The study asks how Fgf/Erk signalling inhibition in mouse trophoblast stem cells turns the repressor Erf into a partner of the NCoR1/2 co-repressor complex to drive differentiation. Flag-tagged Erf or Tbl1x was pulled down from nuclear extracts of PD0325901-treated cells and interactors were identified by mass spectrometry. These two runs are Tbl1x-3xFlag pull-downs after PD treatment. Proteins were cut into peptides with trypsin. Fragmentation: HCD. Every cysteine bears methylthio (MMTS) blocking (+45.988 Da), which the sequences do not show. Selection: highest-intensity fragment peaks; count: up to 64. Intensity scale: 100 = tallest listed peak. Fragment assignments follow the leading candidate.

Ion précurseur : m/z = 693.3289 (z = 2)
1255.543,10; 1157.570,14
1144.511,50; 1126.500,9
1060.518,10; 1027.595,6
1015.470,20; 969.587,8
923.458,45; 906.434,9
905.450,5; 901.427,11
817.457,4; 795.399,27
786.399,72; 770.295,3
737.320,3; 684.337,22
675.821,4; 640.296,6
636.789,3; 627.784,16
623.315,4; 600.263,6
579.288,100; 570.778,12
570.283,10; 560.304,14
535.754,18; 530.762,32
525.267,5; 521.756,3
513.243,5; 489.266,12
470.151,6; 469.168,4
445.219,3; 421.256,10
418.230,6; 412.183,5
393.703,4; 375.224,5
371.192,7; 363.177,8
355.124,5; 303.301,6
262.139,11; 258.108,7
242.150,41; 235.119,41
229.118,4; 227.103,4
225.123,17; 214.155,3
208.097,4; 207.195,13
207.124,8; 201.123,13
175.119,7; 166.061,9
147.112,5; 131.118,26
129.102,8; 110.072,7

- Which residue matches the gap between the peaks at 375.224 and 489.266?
  They sit 114.042 apart, and that matches asparagine (N) (residue mass 114.043).

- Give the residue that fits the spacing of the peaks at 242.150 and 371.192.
  That is a gap of 129.042, so it matches glutamate (E) (residue mass 129.043).

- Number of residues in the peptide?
  Its length is 12 residues.

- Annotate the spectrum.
  147.112,y1+ +K
262.139,y2+ +D
375.224,y3+ +I
489.266,y4+ +N
560.304,y5+ +A
786.399,y7+ +PE
393.703,y7++
901.427,y8+ +D
1015.470,y9+ +N
1144.511,y10+ +E
636.789,y11++ +Q
242.150,b2+ +IQ
371.192,b3+ +E
600.263,b5+ +ND
129.102,y1-H2O+
1126.500,y10-H2O+
1255.543,y11-NH3+
627.784,y11-H2O++
225.123,b2-NH3+
214.155,a2+
412.183,int PEAN
525.267,int PEANI
640.296,int PEANID

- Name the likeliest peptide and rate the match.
  IQENDPEANIDK
P(correct): 99%

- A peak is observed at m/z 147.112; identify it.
  What appears at m/z 147.112 is y1+, namely the last residue (K), charge 1+.

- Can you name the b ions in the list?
  b2, b3 and b5.

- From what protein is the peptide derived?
  Zinc finger protein 638 (Znf638, Q61464), residues 991 to 1002; it is shared, with other genes numbering 1.